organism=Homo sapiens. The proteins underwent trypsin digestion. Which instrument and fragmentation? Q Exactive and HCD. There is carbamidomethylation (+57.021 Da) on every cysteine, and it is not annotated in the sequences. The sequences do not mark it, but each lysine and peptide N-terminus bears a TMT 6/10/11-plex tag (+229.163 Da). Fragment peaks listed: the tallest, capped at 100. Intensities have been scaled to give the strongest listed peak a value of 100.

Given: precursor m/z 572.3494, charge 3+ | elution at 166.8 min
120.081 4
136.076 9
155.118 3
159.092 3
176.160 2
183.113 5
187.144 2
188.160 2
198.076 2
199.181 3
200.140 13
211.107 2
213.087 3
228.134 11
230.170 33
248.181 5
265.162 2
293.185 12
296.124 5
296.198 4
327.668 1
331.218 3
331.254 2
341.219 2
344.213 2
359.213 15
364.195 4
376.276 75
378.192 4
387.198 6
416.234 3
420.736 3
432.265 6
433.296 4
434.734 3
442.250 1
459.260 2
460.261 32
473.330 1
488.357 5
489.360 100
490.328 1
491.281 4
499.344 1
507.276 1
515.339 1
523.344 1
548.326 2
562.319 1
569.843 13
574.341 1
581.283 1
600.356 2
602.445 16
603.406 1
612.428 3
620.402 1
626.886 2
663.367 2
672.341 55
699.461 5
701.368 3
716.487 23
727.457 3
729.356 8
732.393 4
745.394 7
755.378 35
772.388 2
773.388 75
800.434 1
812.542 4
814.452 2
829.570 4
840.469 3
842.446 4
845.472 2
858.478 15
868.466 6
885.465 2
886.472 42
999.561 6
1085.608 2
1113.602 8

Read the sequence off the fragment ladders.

The precursor m/z of 572.3494 at charge 3+ translates to a neutral mass of 1714.026 Da.

y ions, from the C-terminus, starting at water plus a proton (19.018):
y1 376.276: +357.258 = K(+229.16)
y2 489.360: +113.084 = L/I
y3 602.445: +113.085 = L/I
y4 716.487: +114.042 = N
y5 829.570: +113.083 = L/I
What is left from the last y ion to MH+: 885.46 = a stretch of undetermined residues

b series read N-terminus first; origin at a proton (1.007):
b1 359.213: +358.206 = E with the terminal +229.16
b2 460.261: +101.048 = T
b4 672.341: +212.080 = a gap that could be D + P
b5 773.388: +101.047 = T
b6 886.472: +113.084 = L/I
b7 999.561: +113.089 = L/I
b8 1113.602: +114.041 = N
MH+ - H2O - last b ion: 583.42 = a stretch of undetermined residues

These steps get as far as ET<212.080>TLLNLLK, leaving the gaps open. Leu and Ile weigh the same, so both are written L.

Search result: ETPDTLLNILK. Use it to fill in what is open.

The gap of 212.080 is PD, calculated 212.080.
The peptide's calculated mass is 1714.028 Da.

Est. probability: 99%
Marked peaks:
| m/z | ion |
|---|---|
| 200.140 | internal LN-CO |
| 213.087 | internal PD |
| 228.134 | internal LN |
| 230.170 | intact tag |
| 331.218 | a1 |
| 341.219 | internal LLN |
| 359.213 | b1 |
| 376.276 | y1 |
| 432.265 | a2 |
| 442.250 | b2-H2O |
| 460.261 | b2 |
| 489.360 | y2 |
| 602.445 | y3 |
| 672.341 | b4 |
| 699.461 | y4-NH3 |
| 716.487 | y4 |
| 745.394 | a5 |
| 755.378 | b5-H2O |
| 773.388 | b5 |
| 812.542 | y5-NH3 |
| 829.570 | y5 |
| 858.478 | a6 |
| 868.466 | b6-H2O |
| 886.472 | b6 |
| 999.561 | b7 |
| 1085.608 | a8 |
| 1113.602 | b8 |